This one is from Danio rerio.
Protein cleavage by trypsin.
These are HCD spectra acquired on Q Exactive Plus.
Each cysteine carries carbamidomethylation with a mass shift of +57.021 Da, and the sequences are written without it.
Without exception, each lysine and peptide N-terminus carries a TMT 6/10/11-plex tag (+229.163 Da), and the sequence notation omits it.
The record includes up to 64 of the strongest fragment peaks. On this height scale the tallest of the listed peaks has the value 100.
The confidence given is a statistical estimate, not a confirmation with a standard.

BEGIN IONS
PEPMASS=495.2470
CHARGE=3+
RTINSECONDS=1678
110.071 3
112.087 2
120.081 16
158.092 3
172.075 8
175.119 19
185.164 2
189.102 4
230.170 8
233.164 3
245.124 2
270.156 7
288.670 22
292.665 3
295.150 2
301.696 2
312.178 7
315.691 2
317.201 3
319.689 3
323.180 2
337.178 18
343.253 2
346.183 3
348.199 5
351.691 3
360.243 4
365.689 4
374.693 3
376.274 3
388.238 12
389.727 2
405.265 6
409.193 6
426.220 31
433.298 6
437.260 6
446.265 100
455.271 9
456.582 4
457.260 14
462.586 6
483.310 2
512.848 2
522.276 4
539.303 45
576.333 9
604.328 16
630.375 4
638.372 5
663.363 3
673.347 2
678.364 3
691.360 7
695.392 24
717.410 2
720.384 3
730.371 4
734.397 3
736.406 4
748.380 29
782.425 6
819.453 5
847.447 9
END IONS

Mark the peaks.
175.119 [y1 +R], 312.178 [y2 +H], 426.220 [y3 +N], 539.303 [y4 +I], 270.156 [y4^2], 638.372 [y5 +V], 319.689 [y5^2], 695.392 [y6 +G], 348.199 [y6^2], 782.425 [y7 +S], 317.201 [b1 +S], 388.238 [b2 +A], 158.092 [y1-17], 295.150 [y2-17], 409.193 [y3-17], 522.276 [y4-17], 678.364 [y6-17], 457.260 [b3-98], 604.328 [b4-98], 691.360 [b5-98], 748.380 [b6-98], 847.447 [b7-98], 360.243 [a2], 462.586 [parent-98^3], 110.071 [Imm-H], 112.087 [Imm-R-17], 120.081 [Imm-F], 230.170 [tag ion]

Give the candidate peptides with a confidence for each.
SAS(ph)FSGVINHR 0.99

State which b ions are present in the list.
b1 and b2.